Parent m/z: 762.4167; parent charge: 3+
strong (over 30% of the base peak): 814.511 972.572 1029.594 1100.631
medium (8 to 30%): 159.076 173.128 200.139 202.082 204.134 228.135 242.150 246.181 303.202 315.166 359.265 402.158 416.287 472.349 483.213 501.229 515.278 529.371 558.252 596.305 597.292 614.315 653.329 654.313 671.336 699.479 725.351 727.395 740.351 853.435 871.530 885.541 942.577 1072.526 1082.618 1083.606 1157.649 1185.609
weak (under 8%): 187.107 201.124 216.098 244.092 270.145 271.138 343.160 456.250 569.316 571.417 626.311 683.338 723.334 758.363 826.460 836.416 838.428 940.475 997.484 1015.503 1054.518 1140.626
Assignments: y2+ +VK at 246.181; y3+ +L at 359.265; y4+ +L at 472.349; y5+ +V at 571.417; y6+ +Q at 699.479; y7+ +D at 814.511; y8+ +A at 885.541; y9+ +S at 972.572; y10+ +Q at 1100.631; b3+ +VGN at 271.138; b5+ +TE[Carbamidomethyl] at 558.252; b6+ +L at 671.336; b7+ +S at 758.363; b10+ +ISN at 1072.526; b11+ +L at 1185.609; y10-H2O+ at 1082.618; y10-NH3+ at 1083.606; b6-H2O+ at 653.329; b6-NH3+ at 654.313; b7-H2O+ at 740.351; b8-H2O+ at 853.435; b9-H2O+ at 940.475; b10-H2O+ at 1054.518; int SA at 159.076; int LS-CO at 173.128; int NL-CO at 200.139; int LS at 201.124; int SN at 202.082; int NT at 216.098; int NL at 228.135; int LQ at 242.150; int DQ at 244.092; int ISN at 315.166; int DQV at 343.160
Assignment: VGNTE[Carbamidomethyl]LSISNLQSADQVLLVK
ID confidence: uncertain, 50%
Could also be: [Carbamidomethyl]-VGNTELSISNLQSADQVLLVK [outside chance, 5%]
Positional isomers that this scan does not fully resolve.

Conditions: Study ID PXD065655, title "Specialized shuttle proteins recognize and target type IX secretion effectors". In terms of species, the sample is from Flavobacterium johnsoniae. The sample: strain: CJ1827 (streptomycin-resistant derivative of ATCC 17061); material: cell lysate; medium: Casitone Yeast Extract (CYE); extract: anti-GFP co-immunoprecipitation after DSSO cross-linking. Proteins were digested with trypsin. Which instrument? Q Exactive Plus. Processing: isotope clusters collapsed and converted to charge 1; other peaks left as measured.